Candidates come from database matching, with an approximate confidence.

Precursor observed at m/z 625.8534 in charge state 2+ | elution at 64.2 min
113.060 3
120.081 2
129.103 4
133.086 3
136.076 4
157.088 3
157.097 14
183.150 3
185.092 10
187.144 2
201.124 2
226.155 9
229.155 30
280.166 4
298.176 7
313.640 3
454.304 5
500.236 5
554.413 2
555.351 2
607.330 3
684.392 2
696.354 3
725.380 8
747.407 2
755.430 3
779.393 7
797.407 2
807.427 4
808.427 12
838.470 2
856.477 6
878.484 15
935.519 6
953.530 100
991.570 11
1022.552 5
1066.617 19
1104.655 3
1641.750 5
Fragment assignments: y2 +PL = 229.155, y4 +PK = 454.304, y5 +T = 555.351, y6 +E = 684.392, y7 +A = 755.430, y8 +T = 856.477, y9 +P = 953.530, y10 +L = 1066.617, b2 +SP = 185.092, b3 +L = 298.176, b7 = 696.354, b8 +T = 797.407, b10 +PK = 1022.552, y8-H2O = 838.470, y9-H2O = 935.519, b3-H2O = 280.166, b8-H2O = 779.393, a2 = 157.097, internal PK = 226.155, internal PTAET = 500.236
Hits:
#1 SPLPTAETPKPL (confidence 99%)
PTMs: none
Monoisotopic mass: 1249.6918 Da
Intensity explained: 72%
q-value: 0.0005
Protein: Hypoxia-inducible factor 1-alpha (HIF1A, Q16665)
Position in protein: 451-462
Organism: Homo sapiens

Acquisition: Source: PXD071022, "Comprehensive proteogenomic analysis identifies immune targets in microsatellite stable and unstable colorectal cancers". Sampled organism(s): Homo sapiens. Conditions of this sample: material: primary tumor tissue (colon); clinical group: colorectal adenocarcinoma; extract: HLA class I peptides (W6/32 immunoprecipitation). Proteolytic digestion was not part of the sample preparation. MS instrument: Orbitrap Ascend.